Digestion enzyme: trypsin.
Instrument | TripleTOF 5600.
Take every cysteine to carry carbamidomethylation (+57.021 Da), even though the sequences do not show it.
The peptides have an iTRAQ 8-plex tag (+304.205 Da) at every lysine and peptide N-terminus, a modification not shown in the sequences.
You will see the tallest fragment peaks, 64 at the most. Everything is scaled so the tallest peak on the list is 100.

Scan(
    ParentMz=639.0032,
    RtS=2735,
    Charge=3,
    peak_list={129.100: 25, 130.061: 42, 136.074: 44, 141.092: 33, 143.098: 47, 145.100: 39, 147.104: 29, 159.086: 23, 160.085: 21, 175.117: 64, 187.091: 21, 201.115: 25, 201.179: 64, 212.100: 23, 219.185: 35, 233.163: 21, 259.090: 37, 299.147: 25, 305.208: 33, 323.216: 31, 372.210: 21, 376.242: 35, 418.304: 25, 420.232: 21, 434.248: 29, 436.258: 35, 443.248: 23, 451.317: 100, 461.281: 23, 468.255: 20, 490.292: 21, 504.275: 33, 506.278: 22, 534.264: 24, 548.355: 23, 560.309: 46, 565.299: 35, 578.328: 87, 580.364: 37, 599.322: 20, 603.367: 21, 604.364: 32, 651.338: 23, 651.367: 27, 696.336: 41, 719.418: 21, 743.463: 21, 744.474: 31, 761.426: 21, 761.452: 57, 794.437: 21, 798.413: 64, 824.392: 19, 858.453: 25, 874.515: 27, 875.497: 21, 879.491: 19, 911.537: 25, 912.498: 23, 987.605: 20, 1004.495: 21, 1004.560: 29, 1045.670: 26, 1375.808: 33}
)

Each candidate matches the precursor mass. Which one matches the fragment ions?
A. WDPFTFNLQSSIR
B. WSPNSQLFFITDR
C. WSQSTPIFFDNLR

Candidate B: WSPNSQLFFITDR.

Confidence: very high, 99%
Explained peaks: 175.117 [y1], 187.091 [y3-H2O²⁺], 305.208 [cleaved tag], 504.275 [y4], 560.309 [b2-H2O], 578.328 [b2], 651.338 [y5], 798.413 [y6], 858.453 [b5-H2O], 1004.495 [b6]